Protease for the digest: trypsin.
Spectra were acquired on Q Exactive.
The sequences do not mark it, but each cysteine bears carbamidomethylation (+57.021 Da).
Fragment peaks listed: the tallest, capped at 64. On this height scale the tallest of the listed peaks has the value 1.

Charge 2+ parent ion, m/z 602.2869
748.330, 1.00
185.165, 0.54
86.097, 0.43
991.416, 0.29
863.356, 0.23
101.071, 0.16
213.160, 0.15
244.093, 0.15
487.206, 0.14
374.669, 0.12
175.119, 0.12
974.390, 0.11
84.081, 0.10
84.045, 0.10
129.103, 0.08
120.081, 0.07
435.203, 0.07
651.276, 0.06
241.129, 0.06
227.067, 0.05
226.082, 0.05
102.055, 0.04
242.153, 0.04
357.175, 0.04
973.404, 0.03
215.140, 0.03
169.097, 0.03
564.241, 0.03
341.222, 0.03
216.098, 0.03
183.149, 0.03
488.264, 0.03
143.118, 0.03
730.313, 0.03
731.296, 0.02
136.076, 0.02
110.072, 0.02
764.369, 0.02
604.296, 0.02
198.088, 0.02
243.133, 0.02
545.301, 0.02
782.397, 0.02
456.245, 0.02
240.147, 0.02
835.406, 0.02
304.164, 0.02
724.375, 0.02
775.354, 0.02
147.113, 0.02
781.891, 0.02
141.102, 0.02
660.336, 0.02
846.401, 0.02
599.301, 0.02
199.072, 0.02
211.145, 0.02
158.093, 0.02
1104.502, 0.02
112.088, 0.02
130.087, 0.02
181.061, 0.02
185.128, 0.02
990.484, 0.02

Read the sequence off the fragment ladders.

The precursor, m/z 602.2869 with charge state 2+, has neutral mass 1202.559 Da.

With water plus a proton (19.018) as the starting point, the y ladder from the C-terminus reads:
y1 175.119: +156.101 = R
y2 304.164: +129.045 = E
y3 435.203: +131.039 = M
y4 564.241: +129.038 = E
y5 651.276: +87.035 = S
y6 748.330: +97.054 = P
y7 863.356: +115.026 = D
y8 991.416: +128.060 = Q
y9 1104.502: +113.086 = L/I
Remainder from the last y ion to MH+: 99.06 = V

We read the b series from the N-terminus, starting from a proton (1.007):
b2 213.160: +212.153 = a gap that may be L/I + V (this step gives no order)
b3 341.222: +128.062 = Q
b4 456.245: +115.023 = D

The matched sequence, VIQDPSEMER, has a theoretical mass of 1202.560 Da. The masses do not tell L from I, so that choice is not read from the ladders.

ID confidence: 99%
Marked peaks: 175.119 -> y1; 304.164 -> y2; 435.203 -> y3; 564.241 -> y4; 651.276 -> y5; 748.330 -> y6; 374.669 -> y6^2; 863.356 -> y7; 991.416 -> y8; 1104.502 -> y9; 213.160 -> b2; 341.222 -> b3; 456.245 -> b4; 158.093 -> y1-17; 730.313 -> y6-18; 973.404 -> y8-18; 974.390 -> y8-17; 487.206 -> y8-18^2; 185.165 -> a2; 216.098 -> internal QD-28; 244.093 -> internal QD; 357.175 -> internal IQD; 84.045 -> immonium E-18; 86.097 -> immonium L/I; 101.071 -> immonium Q; 102.055 -> immonium E; 112.088 -> immonium R-17
Further peaks fit a co-eluting peptide: IEDTKDLSKDDEGALR (3+), giving 243.133 -> b2; 545.301 -> y5; 660.336 -> y6; 775.354 -> y7; 990.484 -> y9